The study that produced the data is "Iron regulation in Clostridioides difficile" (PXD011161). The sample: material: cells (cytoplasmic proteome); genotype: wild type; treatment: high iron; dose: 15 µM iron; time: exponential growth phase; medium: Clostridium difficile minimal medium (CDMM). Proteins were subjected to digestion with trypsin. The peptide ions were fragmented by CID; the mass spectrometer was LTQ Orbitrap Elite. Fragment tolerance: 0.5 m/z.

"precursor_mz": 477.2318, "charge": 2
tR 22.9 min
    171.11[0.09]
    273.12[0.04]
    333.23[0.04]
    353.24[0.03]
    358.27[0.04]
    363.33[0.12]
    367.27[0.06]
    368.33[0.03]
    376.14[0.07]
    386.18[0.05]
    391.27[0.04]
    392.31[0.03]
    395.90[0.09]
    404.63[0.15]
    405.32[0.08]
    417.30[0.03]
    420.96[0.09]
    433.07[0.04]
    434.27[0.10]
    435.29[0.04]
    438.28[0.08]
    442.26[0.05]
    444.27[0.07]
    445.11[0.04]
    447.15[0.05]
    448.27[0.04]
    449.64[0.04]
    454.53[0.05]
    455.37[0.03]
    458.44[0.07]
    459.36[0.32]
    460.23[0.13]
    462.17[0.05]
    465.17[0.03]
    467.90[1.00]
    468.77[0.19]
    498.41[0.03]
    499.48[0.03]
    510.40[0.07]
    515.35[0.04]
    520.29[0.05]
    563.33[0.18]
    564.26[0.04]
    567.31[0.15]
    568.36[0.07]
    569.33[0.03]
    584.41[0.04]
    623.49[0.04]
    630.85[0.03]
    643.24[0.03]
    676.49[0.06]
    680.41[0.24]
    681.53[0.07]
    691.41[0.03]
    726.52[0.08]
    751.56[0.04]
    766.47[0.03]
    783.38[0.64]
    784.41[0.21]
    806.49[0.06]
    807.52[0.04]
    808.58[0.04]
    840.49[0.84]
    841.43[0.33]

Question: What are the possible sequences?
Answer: IGGYETGEK (99%)

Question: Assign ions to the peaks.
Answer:
- 171.11: b2+
- 333.23: y3+
- 391.27: b4+
- 417.30: y4-NH3+
- 420.96: y8++
- 434.27: y4+
- 435.29: y4+ isotope
- 467.90: precursor-H2O++
- 520.29: b5+
- 563.33: y5+
- 564.26: y5+ isotope
- 726.52: y6+
- 766.47: y7-NH3+
- 783.38: y7+
- 784.41: y7+ isotope
- 840.49: y8+
- 841.43: y8+ isotope

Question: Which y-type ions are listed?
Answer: y3, y4, y5, y6, y7 and y8.

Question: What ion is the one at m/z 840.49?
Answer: The peak at m/z 840.49 is y8+: the last 8 residues (GGYETGEK), charge 1+.

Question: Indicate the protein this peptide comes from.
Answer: GGDEF domain-containing protein (KRQ00_000664, A0A9P3YMS4), residues 173 to 181; the same sequence is also encoded elsewhere (other genes: 2).